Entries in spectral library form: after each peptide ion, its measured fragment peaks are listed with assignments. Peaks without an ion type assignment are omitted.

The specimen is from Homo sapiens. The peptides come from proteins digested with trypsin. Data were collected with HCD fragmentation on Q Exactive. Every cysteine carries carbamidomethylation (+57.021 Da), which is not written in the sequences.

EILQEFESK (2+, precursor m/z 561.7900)
[101.0715, 117] <immonium Q>
[102.0554, 115] <a1+>
[120.0808, 196] <immonium F>
[129.1025, 242] <y1-H2O+>
[147.1129, 128] <y1+>
[215.1391, 999] <a2+>
[225.1235, 104] <b2-H2O+>
[234.1449, 415] <y2+>
[243.1336, 241] <b2+>
[338.2084, 96] <b3-H2O+>
[345.1775, 127] <y3-H2O+>
[510.2562, 235] <y4+>
[639.2975, 243] <y5+>
[750.3314, 256] <y6-NH3+>
[767.3544, 215] <y6+>
[880.4412, 293] <y7+>
ID confidence: 99%

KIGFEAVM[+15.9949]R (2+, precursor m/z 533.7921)
[101.1079, 110] <a1+>
[102.0555, 46] <immonium E>
[120.0813, 257] <immonium F>
[175.1185, 241] <y1+>
[214.1908, 51] <a2+>
[224.1758, 67] <b2-H2O+>
[242.1860, 151] <b2+>
[428.2610, 67] <b4-H2O+>
[492.2621, 52] <y4+>
[501.7897, 215] <precursor-CH4SO++>
[557.3026, 124] <b5-H2O+>
[621.3065, 43] <y5+>
[761.3948, 999] <y7-CH4SO+>
[825.3928, 497] <y7+>
[874.4819, 469] <y8-CH4SO+>
[938.4698, 150] <y8+>
ID confidence: 99%